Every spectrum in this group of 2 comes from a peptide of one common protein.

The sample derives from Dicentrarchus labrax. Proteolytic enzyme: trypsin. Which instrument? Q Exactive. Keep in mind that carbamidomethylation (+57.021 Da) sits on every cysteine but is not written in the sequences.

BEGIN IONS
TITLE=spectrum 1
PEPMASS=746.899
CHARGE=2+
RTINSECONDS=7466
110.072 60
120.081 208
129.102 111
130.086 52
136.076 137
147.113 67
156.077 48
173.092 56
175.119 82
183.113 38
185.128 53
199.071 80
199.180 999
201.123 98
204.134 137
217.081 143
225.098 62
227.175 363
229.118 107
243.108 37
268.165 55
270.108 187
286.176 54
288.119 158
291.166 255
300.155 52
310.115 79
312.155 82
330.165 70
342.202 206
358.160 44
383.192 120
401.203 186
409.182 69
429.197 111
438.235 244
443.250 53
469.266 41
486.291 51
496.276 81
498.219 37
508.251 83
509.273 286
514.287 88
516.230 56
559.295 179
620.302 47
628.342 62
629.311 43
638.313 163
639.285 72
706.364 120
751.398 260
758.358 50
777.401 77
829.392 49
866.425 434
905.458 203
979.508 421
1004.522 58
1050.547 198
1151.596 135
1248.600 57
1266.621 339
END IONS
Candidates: {"LLDTALDLEAFSGK": "confident, 99%"}
Explained peaks: immonium F (120.081) | y1-H2O+ (129.102) | y1-NH3+ (130.086) | y1+ (147.113) | internal TA (173.092) | internal AL (185.128) | internal DT-H2O (199.071) | a2+ (199.180) | internal LD-CO (201.123) | y2+ (204.134) | internal DT (217.081) | b2+ (227.175) | internal LD (229.118) | internal TAL-H2O (268.165) | internal DTA-H2O (270.108) | internal TAL (286.176) | internal DTA (288.119) | y3+ (291.166) | internal ALD (300.155) | internal LDT-H2O (312.155) | internal LDT (330.165) | b3+ (342.202) | internal DLE (358.160) | internal LDTA (401.203) | internal DLEA (429.197) | y4+ (438.235) | b4+ (443.250) | a5+ (486.291) | b5-H2O+ (496.276) | y5+ (509.273) | b5+ (514.287) | y6-H2O+ (620.302) | y6+ (638.313) | y7+ (751.398) | y8+ (866.425) | y9+ (979.508) | y10+ (1050.547) | y11+ (1151.596) | y12-H2O+ (1248.600) | y12+ (1266.621)

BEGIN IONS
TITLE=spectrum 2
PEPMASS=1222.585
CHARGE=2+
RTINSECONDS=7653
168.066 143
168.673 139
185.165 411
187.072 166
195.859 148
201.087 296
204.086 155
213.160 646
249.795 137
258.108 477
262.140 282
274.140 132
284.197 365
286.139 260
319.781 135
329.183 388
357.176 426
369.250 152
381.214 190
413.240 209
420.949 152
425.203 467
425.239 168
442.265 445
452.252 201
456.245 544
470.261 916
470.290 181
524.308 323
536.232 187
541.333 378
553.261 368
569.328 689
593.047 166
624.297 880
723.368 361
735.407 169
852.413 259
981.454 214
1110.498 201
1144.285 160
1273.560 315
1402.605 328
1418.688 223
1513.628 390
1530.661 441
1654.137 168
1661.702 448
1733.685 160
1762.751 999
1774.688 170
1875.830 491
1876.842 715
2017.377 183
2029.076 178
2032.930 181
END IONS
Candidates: {"VIAEGVITMQEYEEEVAQYDK": "confident, 99%"}
Explained peaks: a2+ (185.165) | internal EG (187.072) | internal AE (201.087) | b2+ (213.160) | internal QE (258.108) | y2+ (262.140) | b3+ (284.197) | internal EGV (286.139) | internal AEGV (357.176) | b4+ (413.240) | y3+ (425.203) | a5+ (442.265) | b5-H2O+ (452.252) | b5+ (470.261) | y4-NH3+ (536.232) | a6+ (541.333) | y4+ (553.261) | b6+ (569.328) | y5+ (624.297) | y6+ (723.368) | y7+ (852.413) | y8+ (981.454) | y9+ (1110.498) | y10+ (1273.560) | y11+ (1402.605) | y12-NH3+ (1513.628) | y12+ (1530.661) | y13+ (1661.702) | y14+ (1762.751) | y15+ (1875.830) | y15+ isotope (1876.842)

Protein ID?
2-oxoglutarate dehydrogenase complex component E1 (OGDH, A0A8P4FZA4).

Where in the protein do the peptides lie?
VIAEGVITMQEYEEEVAQYDK (566-586), LLDTALDLEAFSGK (1030-1043).

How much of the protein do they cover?
They cover 3% of the protein, 35 of its 1044 residues.